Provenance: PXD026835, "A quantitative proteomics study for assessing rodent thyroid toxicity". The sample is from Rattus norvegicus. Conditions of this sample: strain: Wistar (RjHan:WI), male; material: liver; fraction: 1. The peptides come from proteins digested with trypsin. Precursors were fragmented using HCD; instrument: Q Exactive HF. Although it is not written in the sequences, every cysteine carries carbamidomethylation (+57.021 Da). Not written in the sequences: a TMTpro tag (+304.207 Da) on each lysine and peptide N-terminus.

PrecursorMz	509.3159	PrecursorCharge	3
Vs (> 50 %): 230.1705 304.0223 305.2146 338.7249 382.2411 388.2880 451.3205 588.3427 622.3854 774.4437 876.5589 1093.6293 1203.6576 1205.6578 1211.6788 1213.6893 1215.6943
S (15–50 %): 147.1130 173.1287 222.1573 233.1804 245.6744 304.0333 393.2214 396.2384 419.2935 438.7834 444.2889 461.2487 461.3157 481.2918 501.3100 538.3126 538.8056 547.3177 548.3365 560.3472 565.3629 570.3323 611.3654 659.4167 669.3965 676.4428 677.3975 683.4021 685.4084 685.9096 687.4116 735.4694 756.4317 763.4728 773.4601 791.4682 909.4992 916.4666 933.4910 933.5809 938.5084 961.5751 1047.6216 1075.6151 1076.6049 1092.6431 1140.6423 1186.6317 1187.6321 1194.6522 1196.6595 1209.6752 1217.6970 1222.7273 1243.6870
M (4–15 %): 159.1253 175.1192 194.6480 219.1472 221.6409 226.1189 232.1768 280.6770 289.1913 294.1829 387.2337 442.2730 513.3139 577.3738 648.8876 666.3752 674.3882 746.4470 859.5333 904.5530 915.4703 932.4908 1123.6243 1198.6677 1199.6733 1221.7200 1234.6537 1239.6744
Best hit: RGSVSLGNK (confidence 99%)
Modifications: only the fixed ones
Formula: C53[13C]14H118N16[15N]4O19
Calculated mass: 1524.9233 Da
Precursor error: +1.7 ppm
Bond coverage: 5 of 8
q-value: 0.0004
Measured neutral mass: 1524.926 Da
Residues the ladder does not order: G2-S5
Matched peaks: b3-H2O++ = 294.1829, intact tag = 305.2146, b5-H2O++ = 387.2337, b5++ = 396.2384, y1 = 451.3205, b1 = 461.3157, b7++ = 481.2918, b2-NH3 = 501.3100, b8++ = 538.3126, y2-NH3 = 548.3365, y2 = 565.3629, a3 = 577.3738, b3-NH3 = 588.3427, y3 = 622.3854, b4-NH3 = 687.4116, y4 = 735.4694, prec++ = 763.4728, b5-H2O = 773.4601, b5-NH3 = 774.4437, b5 = 791.4682, a6 = 876.5589, b6 = 904.5530, a7 = 933.5809, b7 = 961.5751, y8-H2O = 1047.6216, b8 = 1075.6151